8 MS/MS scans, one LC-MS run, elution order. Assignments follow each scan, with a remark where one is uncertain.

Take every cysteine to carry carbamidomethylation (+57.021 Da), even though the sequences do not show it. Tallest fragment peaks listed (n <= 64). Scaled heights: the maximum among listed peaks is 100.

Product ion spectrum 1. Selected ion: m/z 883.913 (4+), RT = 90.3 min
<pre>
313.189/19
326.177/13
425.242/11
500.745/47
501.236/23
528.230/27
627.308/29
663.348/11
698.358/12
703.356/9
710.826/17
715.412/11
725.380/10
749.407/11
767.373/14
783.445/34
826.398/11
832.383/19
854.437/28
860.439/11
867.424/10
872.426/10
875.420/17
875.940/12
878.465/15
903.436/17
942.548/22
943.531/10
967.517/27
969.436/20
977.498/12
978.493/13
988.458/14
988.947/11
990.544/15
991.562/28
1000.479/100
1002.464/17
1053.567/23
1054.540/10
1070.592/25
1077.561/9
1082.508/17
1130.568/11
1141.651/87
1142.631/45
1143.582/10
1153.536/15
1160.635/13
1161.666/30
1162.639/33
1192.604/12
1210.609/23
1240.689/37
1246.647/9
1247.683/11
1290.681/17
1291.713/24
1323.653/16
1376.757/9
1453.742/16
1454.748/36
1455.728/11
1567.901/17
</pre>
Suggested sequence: IPQDSIAEIYNQCEEQGMESPLPAEDDNAIR
Confidence: 60%
Neutral mass: 3531.623 Da
Annotation:
<pre>
313.189/19 ?
326.177/13 ?
425.242/11 ?
500.745/47 y9++
501.236/23 ?
528.230/27 ?
627.308/29 ?
663.348/11 ?
698.358/12 ?
703.356/9 ?
710.826/17 ?
715.412/11 ?
725.380/10 b7
749.407/11 ?
767.373/14 ?
783.445/34 ?
826.398/11 ?
832.383/19 y7
854.437/28 b8
860.439/11 ?
867.424/10 ?
872.426/10 ?
875.420/17 ?
875.940/12 ?
878.465/15 ?
903.436/17 y8
942.548/22 ?
943.531/10 ?
967.517/27 b9
969.436/20 ?
977.498/12 ?
978.493/13 ?
988.458/14 ?
988.947/11 ?
990.544/15 ?
991.562/28 ?
1000.479/100 y9
1002.464/17 ?
1053.567/23 ?
1054.540/10 ?
1070.592/25 ?
1077.561/9 ?
1082.508/17 ?
1130.568/11 b10
1141.651/87 ?
1142.631/45 ?
1143.582/10 ?
1153.536/15 ?
1160.635/13 ?
1161.666/30 ?
1162.639/33 ?
1192.604/12 y11-H2O
1210.609/23 y11
1240.689/37 ?
1246.647/9 ?
1247.683/11 ?
1290.681/17 ?
1291.713/24 ?
1323.653/16 ?
1376.757/9 ?
1453.742/16 ?
1454.748/36 ?
1455.728/11 ?
1567.901/17 ?
</pre>

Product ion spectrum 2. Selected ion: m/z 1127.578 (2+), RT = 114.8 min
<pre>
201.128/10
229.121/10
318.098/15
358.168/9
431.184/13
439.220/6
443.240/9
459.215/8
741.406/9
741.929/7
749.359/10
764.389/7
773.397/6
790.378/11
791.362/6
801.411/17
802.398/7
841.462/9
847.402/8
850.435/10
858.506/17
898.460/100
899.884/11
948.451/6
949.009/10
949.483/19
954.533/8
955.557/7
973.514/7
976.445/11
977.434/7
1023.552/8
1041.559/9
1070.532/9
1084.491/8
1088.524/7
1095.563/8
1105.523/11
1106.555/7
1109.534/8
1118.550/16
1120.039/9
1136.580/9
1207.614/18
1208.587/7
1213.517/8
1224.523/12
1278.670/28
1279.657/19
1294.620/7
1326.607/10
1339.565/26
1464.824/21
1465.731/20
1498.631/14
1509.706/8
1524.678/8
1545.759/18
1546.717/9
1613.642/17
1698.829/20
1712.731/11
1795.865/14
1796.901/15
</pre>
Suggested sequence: DLETPPHWAAYDTGLELLGR
Confidence: 99%
PTMs: none | Formula: C102H152N26O32 | From protein: Prolyl 3-hydroxylase 3 (P3H3, Q8IVL6) | Taxon: Homo sapiens | Neutral mass: 2253.141 Da
Annotation:
<pre>
201.128/10 ?
229.121/10 b2
318.098/15 ?
358.168/9 ?
431.184/13 ?
439.220/6 ?
443.240/9 ?
459.215/8 b4
741.406/9 ?
741.929/7 ?
749.359/10 ?
764.389/7 ?
773.397/6 ?
790.378/11 b7
791.362/6 ?
801.411/17 y14++
802.398/7 ?
841.462/9 y8-NH3
847.402/8 ?
850.435/10 ?
858.506/17 y8
898.460/100 y16++
899.884/11 ?
948.451/6 ?
949.009/10 ?
949.483/19 ?
954.533/8 ?
955.557/7 ?
973.514/7 y9
976.445/11 b8
977.434/7 ?
1023.552/8 ?
1041.559/9 ?
1070.532/9 ?
1084.491/8 ?
1088.524/7 ?
1095.563/8 ?
1105.523/11 ?
1106.555/7 ?
1109.534/8 ?
1118.550/16 p-H2O++
1120.039/9 ?
1136.580/9 y10
1207.614/18 y11
1208.587/7 ?
1213.517/8 ?
1224.523/12 ?
1278.670/28 y12
1279.657/19 ?
1294.620/7 ?
1326.607/10 ?
1339.565/26 ?
1464.824/21 ?
1465.731/20 ?
1498.631/14 ?
1509.706/8 ?
1524.678/8 ?
1545.759/18 ?
1546.717/9 ?
1613.642/17 ?
1698.829/20 y15
1712.731/11 ?
1795.865/14 ?
1796.901/15 ?
</pre>

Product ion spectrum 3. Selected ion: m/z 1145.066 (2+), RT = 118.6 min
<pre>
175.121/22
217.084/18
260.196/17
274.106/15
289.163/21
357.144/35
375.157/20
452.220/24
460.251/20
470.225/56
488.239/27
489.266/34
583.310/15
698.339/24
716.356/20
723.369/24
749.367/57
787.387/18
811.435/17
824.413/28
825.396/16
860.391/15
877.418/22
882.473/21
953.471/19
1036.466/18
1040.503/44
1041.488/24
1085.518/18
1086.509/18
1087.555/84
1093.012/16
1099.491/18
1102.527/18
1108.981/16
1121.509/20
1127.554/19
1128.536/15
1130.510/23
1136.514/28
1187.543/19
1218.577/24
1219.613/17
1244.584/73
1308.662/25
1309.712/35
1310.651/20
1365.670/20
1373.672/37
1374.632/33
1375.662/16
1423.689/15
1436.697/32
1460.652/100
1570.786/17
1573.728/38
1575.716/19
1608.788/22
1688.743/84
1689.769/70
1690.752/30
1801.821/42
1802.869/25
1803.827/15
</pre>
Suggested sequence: SEGTLIDLSEGFSETSFNDIK
Confidence: 90%
PTMs: none | Formula: C99H153N23O39 | From protein: SH3 domain-binding protein 4 (SH3BP4, Q9P0V3) | Taxon: Homo sapiens | Neutral mass: 2288.117 Da
Annotation:
<pre>
175.121/22 ?
217.084/18 b2
260.196/17 y2
274.106/15 b3
289.163/21 ?
357.144/35 b4-H2O
375.157/20 b4
452.220/24 ?
460.251/20 ?
470.225/56 b5-H2O
488.239/27 b5
489.266/34 y4
583.310/15 b6-H2O
698.339/24 b7-H2O
716.356/20 b7
723.369/24 y6
749.367/57 ?
787.387/18 y14++
811.435/17 b8-H2O
824.413/28 y7
825.396/16 ?
860.391/15 ?
877.418/22 ?
882.473/21 ?
953.471/19 y8
1036.466/18 ?
1040.503/44 y9
1041.488/24 ?
1085.518/18 ?
1086.509/18 ?
1087.555/84 ?
1093.012/16 y20-NH3++
1099.491/18 ?
1102.527/18 b11
1108.981/16 ?
1121.509/20 ?
1127.554/19 ?
1128.536/15 ?
1130.510/23 ?
1136.514/28 p-NH3++
1187.543/19 y10
1218.577/24 ?
1219.613/17 ?
1244.584/73 y11
1308.662/25 ?
1309.712/35 ?
1310.651/20 ?
1365.670/20 ?
1373.672/37 ?
1374.632/33 ?
1375.662/16 ?
1423.689/15 ?
1436.697/32 ?
1460.652/100 y13
1570.786/17 ?
1573.728/38 y14
1575.716/19 ?
1608.788/22 ?
1688.743/84 y15
1689.769/70 ?
1690.752/30 ?
1801.821/42 y16
1802.869/25 ?
1803.827/15 ?
</pre>

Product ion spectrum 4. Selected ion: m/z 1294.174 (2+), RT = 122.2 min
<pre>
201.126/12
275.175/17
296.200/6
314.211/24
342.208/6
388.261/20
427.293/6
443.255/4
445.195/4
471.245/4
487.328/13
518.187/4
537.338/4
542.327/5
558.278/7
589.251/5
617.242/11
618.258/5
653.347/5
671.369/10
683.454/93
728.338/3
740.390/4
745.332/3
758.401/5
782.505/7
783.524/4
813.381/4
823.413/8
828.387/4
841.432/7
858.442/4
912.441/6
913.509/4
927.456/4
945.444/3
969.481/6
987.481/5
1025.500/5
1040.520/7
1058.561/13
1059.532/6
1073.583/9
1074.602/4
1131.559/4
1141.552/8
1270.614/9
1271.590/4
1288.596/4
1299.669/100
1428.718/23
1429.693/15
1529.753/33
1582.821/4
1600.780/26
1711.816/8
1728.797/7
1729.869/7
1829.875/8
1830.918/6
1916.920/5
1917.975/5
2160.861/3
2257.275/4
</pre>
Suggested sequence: SILIDESTQATEPECMVPVVLGAK
Confidence: 99%
PTMs: only the fixed ones | Formula: C111H187N27O39S2 | From protein: Regulator of nonsense transcripts 1 (UPF1, Q92900) | Taxon: Homo sapiens | Neutral mass: 2586.333 Da
Annotation:
<pre>
201.126/12 b2
275.175/17 y3
296.200/6 b3-H2O
314.211/24 b3
342.208/6 ?
388.261/20 y4
427.293/6 b4
443.255/4 ?
445.195/4 int IDES
471.245/4 int LIDE
487.328/13 y5
518.187/4 ?
537.338/4 ?
542.327/5 b5
558.278/7 ?
589.251/5 ?
617.242/11 int PECMV
618.258/5 ?
653.347/5 b6-H2O
671.369/10 b6
683.454/93 y7
728.338/3 ?
740.390/4 b7-H2O
745.332/3 ?
758.401/5 b7
782.505/7 y8
783.524/4 ?
813.381/4 ?
823.413/8 ?
828.387/4 ?
841.432/7 b8-H2O
858.442/4 ?
912.441/6 ?
913.509/4 ?
927.456/4 ?
945.444/3 ?
969.481/6 b9-H2O
987.481/5 b9
1025.500/5 ?
1040.520/7 b10-H2O
1058.561/13 b10
1059.532/6 ?
1073.583/9 y10
1074.602/4 ?
1131.559/4 ?
1141.552/8 b11-H2O
1270.614/9 b12-H2O
1271.590/4 b12-NH3
1288.596/4 ?
1299.669/100 y12
1428.718/23 y13
1429.693/15 ?
1529.753/33 y14
1582.821/4 y15-H2O
1600.780/26 y15
1711.816/8 y16-NH3
1728.797/7 ?
1729.869/7 ?
1829.875/8 ?
1830.918/6 ?
1916.920/5 y18
1917.975/5 ?
2160.861/3 ?
2257.275/4 ?
</pre>

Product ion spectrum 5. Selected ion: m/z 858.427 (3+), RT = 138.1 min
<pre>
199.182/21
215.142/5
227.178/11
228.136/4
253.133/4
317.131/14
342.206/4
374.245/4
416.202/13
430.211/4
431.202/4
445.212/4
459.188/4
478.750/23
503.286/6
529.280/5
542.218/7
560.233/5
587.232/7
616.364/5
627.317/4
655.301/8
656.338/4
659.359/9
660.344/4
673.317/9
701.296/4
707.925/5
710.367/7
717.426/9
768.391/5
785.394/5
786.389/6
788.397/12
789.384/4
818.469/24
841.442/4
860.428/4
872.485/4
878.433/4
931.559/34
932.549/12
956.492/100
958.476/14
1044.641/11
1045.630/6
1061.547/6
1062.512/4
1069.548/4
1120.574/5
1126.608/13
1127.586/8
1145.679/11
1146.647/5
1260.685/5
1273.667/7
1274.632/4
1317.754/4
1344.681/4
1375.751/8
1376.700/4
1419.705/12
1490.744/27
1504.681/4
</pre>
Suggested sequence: GMQVINPMGWDAFGLPAENAAVER
Confidence: 90%
PTMs: none | Formula: C113H173N31O34S2 | From protein: Leucine--tRNA ligase, mitochondrial (LARS2, Q15031) | Taxon: Homo sapiens | Neutral mass: 2572.259 Da
Annotation:
<pre>
199.182/21 ?
215.142/5 ?
227.178/11 ?
228.136/4 ?
253.133/4 ?
317.131/14 b3
342.206/4 ?
374.245/4 ?
416.202/13 b4
430.211/4 y8++
431.202/4 ?
445.212/4 ?
459.188/4 ?
478.750/23 y9++
503.286/6 ?
529.280/5 b5
542.218/7 ?
560.233/5 ?
587.232/7 int PMGWD
616.364/5 ?
627.317/4 ?
655.301/8 ?
656.338/4 ?
659.359/9 y6
660.344/4 ?
673.317/9 ?
701.296/4 ?
707.925/5 ?
710.367/7 ?
717.426/9 ?
768.391/5 ?
785.394/5 ?
786.389/6 ?
788.397/12 y7
789.384/4 ?
818.469/24 ?
841.442/4 ?
860.428/4 ?
872.485/4 ?
878.433/4 ?
931.559/34 ?
932.549/12 ?
956.492/100 y9
958.476/14 ?
1044.641/11 ?
1045.630/6 ?
1061.547/6 ?
1062.512/4 ?
1069.548/4 y10
1120.574/5 y21-NH3++
1126.608/13 y11
1127.586/8 ?
1145.679/11 ?
1146.647/5 ?
1260.685/5 ?
1273.667/7 y12
1274.632/4 ?
1317.754/4 ?
1344.681/4 y13
1375.751/8 ?
1376.700/4 ?
1419.705/12 ?
1490.744/27 ?
1504.681/4 b14
</pre>
Probably mixed in: ILDDDTIITTLENLK, charge 2, m/z 858.98; its peaks: 227.178 -> b2 | 342.206 -> b3 | 374.245 -> y3 | 503.286 -> y4 | 717.426 -> y6 | 818.469 -> y7 | 931.559 -> y8 | 1044.641 -> y9 | 1375.751 -> y12

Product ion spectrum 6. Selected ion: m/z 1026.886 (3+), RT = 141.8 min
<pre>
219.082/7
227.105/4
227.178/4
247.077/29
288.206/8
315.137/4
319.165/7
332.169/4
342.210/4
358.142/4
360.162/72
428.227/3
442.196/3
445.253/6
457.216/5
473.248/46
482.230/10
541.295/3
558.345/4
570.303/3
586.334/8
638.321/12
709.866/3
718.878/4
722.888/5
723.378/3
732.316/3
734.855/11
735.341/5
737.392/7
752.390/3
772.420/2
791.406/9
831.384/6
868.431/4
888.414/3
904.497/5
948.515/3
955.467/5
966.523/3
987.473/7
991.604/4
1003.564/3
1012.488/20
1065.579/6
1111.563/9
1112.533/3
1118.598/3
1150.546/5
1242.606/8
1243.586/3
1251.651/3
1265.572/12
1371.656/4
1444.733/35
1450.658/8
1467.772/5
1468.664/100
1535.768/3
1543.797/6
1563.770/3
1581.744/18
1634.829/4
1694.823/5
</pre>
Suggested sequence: EQHLLMTLVGEQGVVPTQDVLSMLGDIR
Confidence: 90%
PTMs: none | Formula: C133H224N36O43S2 | From protein: Podocalyxin-like protein 2 (PODXL2, Q9NZ53) | Taxon: Homo sapiens | Neutral mass: 3077.636 Da
Annotation:
<pre>
219.082/7 ?
227.105/4 ?
227.178/4 ?
247.077/29 ?
288.206/8 y2
315.137/4 ?
319.165/7 ?
332.169/4 ?
342.210/4 ?
358.142/4 ?
360.162/72 ?
428.227/3 ?
442.196/3 ?
445.253/6 ?
457.216/5 ?
473.248/46 ?
482.230/10 ?
541.295/3 ?
558.345/4 ?
570.303/3 ?
586.334/8 ?
638.321/12 ?
709.866/3 b13-H2O++
718.878/4 b13++
722.888/5 y13++
723.378/3 ?
732.316/3 ?
734.855/11 ?
735.341/5 b6-NH3
737.392/7 ?
752.390/3 b6
772.420/2 y14++
791.406/9 y7
831.384/6 ?
868.431/4 ?
888.414/3 ?
904.497/5 y8
948.515/3 b8-H2O
955.467/5 ?
966.523/3 b8
987.473/7 ?
991.604/4 ?
1003.564/3 y9
1012.488/20 ?
1065.579/6 b9
1111.563/9 ?
1112.533/3 ?
1118.598/3 y10
1150.546/5 ?
1242.606/8 ?
1243.586/3 ?
1251.651/3 b11
1265.572/12 ?
1371.656/4 ?
1444.733/35 y13
1450.658/8 ?
1467.772/5 ?
1468.664/100 ?
1535.768/3 b14
1543.797/6 y14
1563.770/3 ?
1581.744/18 ?
1634.829/4 b15
1694.823/5 ?
</pre>

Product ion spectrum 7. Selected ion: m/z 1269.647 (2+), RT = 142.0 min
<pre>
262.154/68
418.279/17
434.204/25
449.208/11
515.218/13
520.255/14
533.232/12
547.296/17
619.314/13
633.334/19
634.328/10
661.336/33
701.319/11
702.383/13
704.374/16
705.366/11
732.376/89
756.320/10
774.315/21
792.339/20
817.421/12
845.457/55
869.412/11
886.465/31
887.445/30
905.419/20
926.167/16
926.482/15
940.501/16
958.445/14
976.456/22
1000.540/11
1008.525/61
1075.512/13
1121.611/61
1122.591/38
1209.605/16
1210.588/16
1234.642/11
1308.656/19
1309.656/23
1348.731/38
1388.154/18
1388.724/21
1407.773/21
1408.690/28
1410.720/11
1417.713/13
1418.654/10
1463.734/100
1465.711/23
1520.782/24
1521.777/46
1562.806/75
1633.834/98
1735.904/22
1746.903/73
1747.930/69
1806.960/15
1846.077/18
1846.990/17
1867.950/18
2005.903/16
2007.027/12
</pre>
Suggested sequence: DGSTATCVLAVDNILYIANLGDSR
Confidence: 90%
PTMs: only the fixed ones | Formula: C107H176N30O39S | From protein: Integrin-linked kinase-associated serine/threonine phosphatase 2C (ILKAP, Q9H0C8) | Taxon: Homo sapiens | Neutral mass: 2537.279 Da
Annotation:
<pre>
262.154/68 y2
418.279/17 ?
434.204/25 y4
449.208/11 ?
515.218/13 b6-H2O
520.255/14 ?
533.232/12 b6
547.296/17 y5
619.314/13 ?
633.334/19 ?
634.328/10 ?
661.336/33 y6
701.319/11 ?
702.383/13 ?
704.374/16 ?
705.366/11 ?
732.376/89 y7
756.320/10 ?
774.315/21 b8-H2O
792.339/20 b8
817.421/12 y15++
845.457/55 y8
869.412/11 ?
886.465/31 ?
887.445/30 ?
905.419/20 b9
926.167/16 ?
926.482/15 ?
940.501/16 ?
958.445/14 b10-H2O
976.456/22 b10
1000.540/11 ?
1008.525/61 y9
1075.512/13 b11
1121.611/61 y10
1122.591/38 ?
1209.605/16 ?
1210.588/16 ?
1234.642/11 ?
1308.656/19 ?
1309.656/23 ?
1348.731/38 y12
1388.154/18 ?
1388.724/21 ?
1407.773/21 ?
1408.690/28 ?
1410.720/11 ?
1417.713/13 ?
1418.654/10 ?
1463.734/100 y13
1465.711/23 ?
1520.782/24 ?
1521.777/46 ?
1562.806/75 y14
1633.834/98 y15
1735.904/22 ?
1746.903/73 ?
1747.930/69 ?
1806.960/15 ?
1846.077/18 ?
1846.990/17 ?
1867.950/18 ?
2005.903/16 ?
2007.027/12 ?
</pre>

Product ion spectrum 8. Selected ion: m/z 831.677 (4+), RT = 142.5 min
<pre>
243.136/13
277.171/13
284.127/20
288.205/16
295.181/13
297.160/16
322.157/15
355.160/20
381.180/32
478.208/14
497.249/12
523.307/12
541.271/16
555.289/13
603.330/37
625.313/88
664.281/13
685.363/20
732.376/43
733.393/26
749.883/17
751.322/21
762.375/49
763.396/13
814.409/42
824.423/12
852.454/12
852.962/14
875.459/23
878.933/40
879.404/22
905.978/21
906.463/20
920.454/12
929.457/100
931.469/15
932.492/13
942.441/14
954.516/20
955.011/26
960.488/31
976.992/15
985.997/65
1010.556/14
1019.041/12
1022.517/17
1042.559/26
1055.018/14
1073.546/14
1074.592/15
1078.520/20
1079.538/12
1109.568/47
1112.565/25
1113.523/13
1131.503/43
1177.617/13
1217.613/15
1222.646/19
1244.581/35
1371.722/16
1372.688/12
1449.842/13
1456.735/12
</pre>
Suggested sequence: AAPGEAPPELLCLVSHFYPSGGLEVEWELR
Confidence: 60%
Neutral mass: 3322.679 Da
Annotation:
<pre>
243.136/13 ?
277.171/13 ?
284.127/20 ?
288.205/16 y2
295.181/13 ?
297.160/16 b4
322.157/15 ?
355.160/20 ?
381.180/32 ?
478.208/14 ?
497.249/12 ?
523.307/12 ?
541.271/16 ?
555.289/13 ?
603.330/37 y4
625.313/88 ?
664.281/13 ?
685.363/20 ?
732.376/43 y5
733.393/26 ?
749.883/17 ?
751.322/21 ?
762.375/49 ?
763.396/13 ?
814.409/42 y6-NH3
824.423/12 ?
852.454/12 ?
852.962/14 ?
875.459/23 ?
878.933/40 ?
879.404/22 ?
905.978/21 ?
906.463/20 ?
920.454/12 ?
929.457/100 ?
931.469/15 ?
932.492/13 ?
942.441/14 ?
954.516/20 ?
955.011/26 ?
960.488/31 y7
976.992/15 b18++
985.997/65 ?
1010.556/14 ?
1019.041/12 ?
1022.517/17 ?
1042.559/26 ?
1055.018/14 ?
1073.546/14 ?
1074.592/15 ?
1078.520/20 ?
1079.538/12 ?
1109.568/47 ?
1112.565/25 ?
1113.523/13 ?
1131.503/43 ?
1177.617/13 ?
1217.613/15 ?
1222.646/19 ?
1244.581/35 ?
1371.722/16 y12
1372.688/12 ?
1449.842/13 ?
1456.735/12 ?
</pre>

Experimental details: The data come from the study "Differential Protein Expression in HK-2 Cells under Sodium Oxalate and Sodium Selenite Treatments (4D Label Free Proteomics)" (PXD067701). The biological source of the sample is Homo sapiens. Sample details: strain: HK-2; material: cells. Proteins were proteolysed with trypsin. Instrument: Q Exactive; fragmentation: HCD.